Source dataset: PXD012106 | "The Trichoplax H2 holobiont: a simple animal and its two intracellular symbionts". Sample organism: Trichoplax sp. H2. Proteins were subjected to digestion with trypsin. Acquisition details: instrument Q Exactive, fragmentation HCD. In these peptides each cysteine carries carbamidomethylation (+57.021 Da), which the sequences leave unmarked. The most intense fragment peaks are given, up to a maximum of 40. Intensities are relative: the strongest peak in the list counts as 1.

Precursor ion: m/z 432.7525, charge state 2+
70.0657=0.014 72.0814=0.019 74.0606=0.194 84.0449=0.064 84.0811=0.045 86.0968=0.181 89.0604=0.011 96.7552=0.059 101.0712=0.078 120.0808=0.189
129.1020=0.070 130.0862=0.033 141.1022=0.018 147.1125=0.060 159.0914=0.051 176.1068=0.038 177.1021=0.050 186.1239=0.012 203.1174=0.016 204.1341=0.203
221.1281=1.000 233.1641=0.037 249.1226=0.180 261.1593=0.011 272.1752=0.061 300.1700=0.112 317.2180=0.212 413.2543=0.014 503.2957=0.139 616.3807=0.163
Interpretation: TFLWLGK
Assignment confidence: 0.95
Mods: none; Elemental formula: C44H65N9O9; Calculated monoisotopic mass: 863.4905 Da; Mass error: -0.1 ppm; Cleavages seen: 5 of 6; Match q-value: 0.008; Precursor neutral mass: 863.490 Da; Residues the ladder does not order: T1-F2
Labelled peaks:
221.1281,a2
317.2180,y3
204.1341,y2
74.0606,a1
120.0808,immonium F
86.0968,immonium L/I
249.1226,b2
616.3807,y5
503.2957,y4
300.1700,int. LW
129.1020,y1-H2O
272.1752,int. LW-CO
147.1125,y1
159.0914,immonium W
84.0811,immonium K-NH3
233.1641,int. FL-CO
130.0862,y1-NH3
413.2543,int. LWL
186.1239,y2-H2O
261.1593,int. FL